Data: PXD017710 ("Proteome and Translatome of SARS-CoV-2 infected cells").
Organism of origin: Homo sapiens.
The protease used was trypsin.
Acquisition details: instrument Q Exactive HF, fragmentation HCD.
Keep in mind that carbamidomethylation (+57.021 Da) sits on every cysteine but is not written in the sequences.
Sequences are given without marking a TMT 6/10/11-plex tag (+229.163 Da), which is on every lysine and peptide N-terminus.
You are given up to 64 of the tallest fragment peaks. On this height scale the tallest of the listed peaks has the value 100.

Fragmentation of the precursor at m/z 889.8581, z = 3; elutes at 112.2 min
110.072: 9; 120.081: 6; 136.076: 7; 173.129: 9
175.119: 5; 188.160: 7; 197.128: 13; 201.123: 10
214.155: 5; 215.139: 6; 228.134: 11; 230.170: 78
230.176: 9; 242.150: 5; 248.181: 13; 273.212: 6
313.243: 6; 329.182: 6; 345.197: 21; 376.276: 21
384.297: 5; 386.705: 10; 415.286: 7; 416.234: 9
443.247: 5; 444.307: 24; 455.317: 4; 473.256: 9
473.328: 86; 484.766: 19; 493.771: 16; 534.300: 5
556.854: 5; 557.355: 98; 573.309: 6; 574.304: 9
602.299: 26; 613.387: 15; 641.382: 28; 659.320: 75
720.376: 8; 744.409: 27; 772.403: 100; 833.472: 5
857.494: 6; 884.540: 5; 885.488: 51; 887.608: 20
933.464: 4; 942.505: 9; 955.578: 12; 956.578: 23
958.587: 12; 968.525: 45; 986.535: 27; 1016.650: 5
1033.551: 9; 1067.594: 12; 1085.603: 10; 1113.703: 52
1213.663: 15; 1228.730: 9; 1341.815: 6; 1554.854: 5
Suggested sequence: DAGEGLLTVQILDPEGKPK 0.99
Mods: only the fixed ones; Theoretical neutral mass: 2666.5463 Da; Mass error: +2.3 ppm; Intensity explained: 80%; Protein match: Filamin-C (FLNC, Q14315); Position in protein: 1568-1586; Organism: Homo sapiens; Observed mass: 2666.552 Da; Order taken from the database: G16-K17
Interpreted peaks: 173.129 [internal-TV-CO], 197.128 [internal-LT-H2O], 201.123 [internal-TV], 214.155 [internal-QI-CO], 215.139 [internal-LT], 228.134 [internal-VQ], 230.170 [intact tag], 242.150 [internal-QI], 329.182 [internal-TVQ], 345.197 [b1+], 376.276 [y1+], 415.286 [internal-GK], 416.234 [b2+], 444.307 [y4++], 455.317 [y2-H2O+], 473.256 [b3+], 473.328 [y2+], 557.355 [y6++], 574.304 [a4+], 602.299 [b4+], 641.382 [internal-PEGK], 659.320 [b5+], 744.409 [a6+], 772.403 [b6+], 857.494 [a7+], 885.488 [b7+], 887.608 [y4+], 968.525 [b8-H2O+], 986.535 [b8+], 1016.650 [y5+], 1067.594 [b9-H2O+], 1085.603 [b9+], 1113.703 [y6+], 1213.663 [b10+], 1228.730 [y7+], 1341.815 [y8+], 1554.854 [b13+]